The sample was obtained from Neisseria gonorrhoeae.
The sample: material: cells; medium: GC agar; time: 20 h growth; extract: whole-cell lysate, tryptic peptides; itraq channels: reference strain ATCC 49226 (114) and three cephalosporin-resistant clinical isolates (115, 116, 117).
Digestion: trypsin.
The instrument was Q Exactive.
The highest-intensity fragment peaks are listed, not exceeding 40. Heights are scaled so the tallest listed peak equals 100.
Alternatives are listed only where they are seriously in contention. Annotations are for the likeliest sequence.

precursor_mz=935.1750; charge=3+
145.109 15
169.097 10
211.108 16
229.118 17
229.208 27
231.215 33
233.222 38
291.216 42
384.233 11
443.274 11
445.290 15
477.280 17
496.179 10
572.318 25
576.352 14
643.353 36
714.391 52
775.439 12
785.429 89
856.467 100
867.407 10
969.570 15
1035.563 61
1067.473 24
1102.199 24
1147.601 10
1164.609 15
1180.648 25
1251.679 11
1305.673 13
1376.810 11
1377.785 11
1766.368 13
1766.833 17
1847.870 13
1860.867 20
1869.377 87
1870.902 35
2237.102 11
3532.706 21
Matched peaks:
- 291.216: y1
- 477.280: y3
- 576.352: y4
- 775.439: y6
- 1035.563: y8
- 1164.609: y9
- 443.274: b3
- 572.318: b4
- 643.353: b5
- 714.391: b6
- 785.429: b7
- 856.467: b8
- 1180.648: b11-H2O
- 1251.679: b12-H2O
- 211.108: internal-VE-H2O
- 229.118: internal-VE
- 145.109: tag ion
Candidate peptides:
  [iTRAQ4plex]-LNAEAAAALQTAGITVEPYAQVADK[iTRAQ4plex]	0.99
Mods: an iTRAQ 4-plex tag on the N-terminus and an iTRAQ 4-plex tag on K25
Error: +0.9 ppm
Matched intensity: 54%
Backbone bonds with an ion: 12 of 24
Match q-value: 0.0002
Observed mass: 2802.503 Da
Residues whose order the peaks leave open: L1-A3, L9-V16, P18-Y19, A20-Q21, A23-D24